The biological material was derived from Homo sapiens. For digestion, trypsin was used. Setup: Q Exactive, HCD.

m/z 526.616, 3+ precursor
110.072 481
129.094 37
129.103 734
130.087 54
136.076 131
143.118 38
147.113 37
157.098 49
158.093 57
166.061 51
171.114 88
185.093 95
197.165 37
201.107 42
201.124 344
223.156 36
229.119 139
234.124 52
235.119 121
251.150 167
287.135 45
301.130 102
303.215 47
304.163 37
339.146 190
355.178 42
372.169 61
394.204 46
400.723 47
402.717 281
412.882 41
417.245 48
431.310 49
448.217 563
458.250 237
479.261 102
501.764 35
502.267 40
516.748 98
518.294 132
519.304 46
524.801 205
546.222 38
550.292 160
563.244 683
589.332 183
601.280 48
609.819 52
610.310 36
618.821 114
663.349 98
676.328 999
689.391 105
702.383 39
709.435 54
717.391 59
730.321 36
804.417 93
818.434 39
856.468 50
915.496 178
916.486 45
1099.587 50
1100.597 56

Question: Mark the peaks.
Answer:
110.072 → immonium H
129.103 → y1-H2O
130.087 → y1-NH3
147.113 → y1
201.124 → a2
229.119 → b2
303.215 → y2
400.723 → y6-H2O^2
412.882 → y10^3
431.310 → y3
458.250 → y7^2
479.261 → b4
501.764 → y8^2
502.267 → y8^2 iso1
550.292 → y9^2
609.819 → y10-H2O^2
610.310 → y10-NH3^2
618.821 → y10^2
663.349 → b6
689.391 → y5
818.434 → y6
915.496 → y7
1099.587 → y9
1100.597 → y9 iso1

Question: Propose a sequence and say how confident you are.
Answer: DLLHPSPEEEKRK, 0.99